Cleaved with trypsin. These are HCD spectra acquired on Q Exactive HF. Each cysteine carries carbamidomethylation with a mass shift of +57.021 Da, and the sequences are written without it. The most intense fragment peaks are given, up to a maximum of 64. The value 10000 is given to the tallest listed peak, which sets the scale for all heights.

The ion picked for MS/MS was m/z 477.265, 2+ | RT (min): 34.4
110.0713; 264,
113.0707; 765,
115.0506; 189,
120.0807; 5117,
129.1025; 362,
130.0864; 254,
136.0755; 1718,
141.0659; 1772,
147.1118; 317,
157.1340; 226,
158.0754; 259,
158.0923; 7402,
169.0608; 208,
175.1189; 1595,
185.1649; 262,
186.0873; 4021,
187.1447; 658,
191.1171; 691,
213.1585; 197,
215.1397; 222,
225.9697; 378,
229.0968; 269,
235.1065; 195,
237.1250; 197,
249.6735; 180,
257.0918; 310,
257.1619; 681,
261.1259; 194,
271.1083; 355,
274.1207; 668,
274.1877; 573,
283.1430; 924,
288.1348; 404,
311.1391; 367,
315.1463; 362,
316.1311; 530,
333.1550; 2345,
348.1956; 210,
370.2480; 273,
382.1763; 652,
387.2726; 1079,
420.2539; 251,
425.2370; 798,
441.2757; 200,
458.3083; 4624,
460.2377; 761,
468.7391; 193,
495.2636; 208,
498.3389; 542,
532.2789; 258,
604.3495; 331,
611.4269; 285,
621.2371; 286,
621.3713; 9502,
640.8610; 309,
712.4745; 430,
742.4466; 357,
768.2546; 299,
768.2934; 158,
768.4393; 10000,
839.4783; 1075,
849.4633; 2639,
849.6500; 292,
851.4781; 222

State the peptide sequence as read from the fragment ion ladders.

Neutral mass 952.515 Da (precursor m/z 477.265, 2+).

For the y series, read from the C-terminus and start from water plus a proton (19.018):
y1 175.1189: +156.1011 = R
y2 274.1877: +99.0688 = V
y3 387.2726: +113.0849 = L/I
y4 458.3083: +71.0357 = A
y5 621.3713: +163.0630 = Y
y6 768.4393: +147.0680 = F
y7 839.4783: +71.0390 = A
From the end of the y ladder to the whole peptide (MH+): 114.04 = N

b series, read from the N-terminus, beginning at a proton (1.007):
b2 186.0873: +185.0800 = perhaps A + N, or G + Q (order unknown)
b3 333.1550: +147.0677 = F

The assignment is NAFYAIVR, and calculation gives its mass as 952.513 Da. Caveat: nothing in these steps tells L from I.

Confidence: 99%
Explained peaks:
y1+ 175.1189
y2+ 274.1877
y3+ 387.2726
y4+ 458.3083
y5+ 621.3713
y6+ 768.4393
y7+ 839.4783
b2+ 186.0873
b3+ 333.1550
y2-NH3+ 257.1619
y3-NH3+ 370.2480
y5-NH3+ 604.3495
b2-NH3+ 169.0608
b3-H2O+ 315.1463
b3-NH3+ 316.1311
a2+ 158.0923
internal IV-CO 185.1649
internal IV 213.1585
internal YA 235.1065
internal FY-CO 283.1430
internal FY 311.1391
internal AFY 382.1763
internal FYAI 495.2636
imm. F 120.0807
imm. Y 136.0755